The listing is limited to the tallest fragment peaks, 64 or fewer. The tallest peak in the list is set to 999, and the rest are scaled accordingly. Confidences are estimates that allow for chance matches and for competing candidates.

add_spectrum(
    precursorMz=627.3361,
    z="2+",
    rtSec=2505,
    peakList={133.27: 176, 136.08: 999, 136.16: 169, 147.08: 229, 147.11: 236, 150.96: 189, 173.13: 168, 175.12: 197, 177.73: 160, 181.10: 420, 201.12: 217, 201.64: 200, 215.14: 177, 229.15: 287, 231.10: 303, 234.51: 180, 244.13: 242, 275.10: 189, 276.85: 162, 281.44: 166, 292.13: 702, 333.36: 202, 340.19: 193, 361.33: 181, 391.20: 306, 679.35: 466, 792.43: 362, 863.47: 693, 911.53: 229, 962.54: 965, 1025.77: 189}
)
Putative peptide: YQVALFTAANR (confident, 99%)
Mass error: +1.0 ppm; Intensity explained: 56%; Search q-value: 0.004; Peptide ends: one end was not made by the enzyme
Explained peaks: 136.08 = imm(Y); 175.12 = y1; 244.13 = int. TAA; 275.10 = b2-NH3; 292.13 = b2; 340.19 = y6++; 391.20 = b3; 679.35 = y6; 792.43 = y7; 863.47 = y8; 962.54 = y9

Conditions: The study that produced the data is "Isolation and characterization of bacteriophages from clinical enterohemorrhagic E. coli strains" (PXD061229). Sample details: organism: Escherichia phage; strain: phi345; material: CsCl-purified phage particles; shiga toxin gene: stx2a present. The protein sample was treated with trypsin for digestion. Which instrument and fragmentation? Orbitrap Fusion Lumos and HCD.